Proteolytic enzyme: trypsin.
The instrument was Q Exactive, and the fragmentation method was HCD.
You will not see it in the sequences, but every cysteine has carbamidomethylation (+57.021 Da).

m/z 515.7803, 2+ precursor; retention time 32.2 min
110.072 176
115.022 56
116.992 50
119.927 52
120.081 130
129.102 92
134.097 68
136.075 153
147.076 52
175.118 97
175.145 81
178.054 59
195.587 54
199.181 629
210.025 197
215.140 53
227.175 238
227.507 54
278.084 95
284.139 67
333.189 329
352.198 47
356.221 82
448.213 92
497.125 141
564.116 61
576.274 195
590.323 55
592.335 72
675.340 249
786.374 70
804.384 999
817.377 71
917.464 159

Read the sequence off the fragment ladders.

Charge 2+ and m/z 515.7803 put the neutral mass of the precursor at 1029.546 Da.

y ladder (C-terminus first), start = water + proton (19.018):
y1 175.118: +156.100 = R
y3 333.189: +158.071 = a gap, perhaps A + S, or G + T
y4 448.213: +115.024 = D
y5 576.274: +128.061 = Q
y6 675.340: +99.066 = V
y7 804.384: +129.044 = E
y8 917.464: +113.080 = L/I
What remains between the final y ion and the whole peptide (MH+)? 113.09 = L/I

Start at 1.007 (a proton) and follow the b series from the N-terminus:
b2 227.175: +226.168 = maybe L/I + L/I
b3 356.221: +129.046 = E

What the steps support is LLEVQD[158.071]R; they leave the rest open. Any L could be I.

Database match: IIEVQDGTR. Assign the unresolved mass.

158.071 Da is GT, whose residues add up to 158.069.
Peptide mass: 1029.545 Da (calculated).

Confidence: almost certain
Peak identities: 804.384 y_7, 199.181 a_2, 333.189 y_3, 675.340 y_6, 227.175 b_2, 576.274 y_5, 917.464 y_8, 175.118 y_1, 448.213 y_4, 356.221 b_3, 786.374 y_7-H2O